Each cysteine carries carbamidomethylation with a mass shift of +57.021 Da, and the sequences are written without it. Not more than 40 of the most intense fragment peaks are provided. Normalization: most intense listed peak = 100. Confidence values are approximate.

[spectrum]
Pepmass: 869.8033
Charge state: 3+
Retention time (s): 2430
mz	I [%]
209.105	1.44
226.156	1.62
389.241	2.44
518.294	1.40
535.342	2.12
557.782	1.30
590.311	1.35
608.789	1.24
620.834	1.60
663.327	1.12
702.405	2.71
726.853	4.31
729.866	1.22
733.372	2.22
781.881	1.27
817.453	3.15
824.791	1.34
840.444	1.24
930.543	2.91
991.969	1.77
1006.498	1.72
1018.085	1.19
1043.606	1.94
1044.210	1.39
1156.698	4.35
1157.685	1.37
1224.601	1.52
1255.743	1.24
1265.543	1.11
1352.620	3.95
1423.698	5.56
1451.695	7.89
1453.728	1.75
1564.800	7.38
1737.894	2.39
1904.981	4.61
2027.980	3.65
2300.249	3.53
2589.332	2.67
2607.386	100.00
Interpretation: HAVVKVEDSEEEVILLDAIENKK
Est. probability: 90%
Lower-ranked matches: n/a
PTMs: none; Calculated monoisotopic mass: 2606.3803 Da; Share of listed intensity explained: 73%; Bonds covered: 10 of 22; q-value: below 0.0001
Annotated peaks: 209.105 b2 | 518.294 y4 | 535.342 b5 | 702.405 y6 | 817.453 y7 | 930.543 y8 | 1043.606 y9 | 1156.698 y10 | 1255.743 y11 | 1352.620 b12 | 1451.695 b13 | 1564.800 b14 | 2300.249 y20 | 2607.386 precursor

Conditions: Sample species: Flavobacterium johnsoniae. Membranes pelleted by ultracentrifugation, inner membrane solubilized with N-lauroylsarcosine; FASP trypsin digestion; nanoElute2 60 min gradient, C18 25 cm column; timsTOF Pro PASEF; PEAKS label-free quantification. The digest was prepared with trypsin. Measured on timsTOF Pro.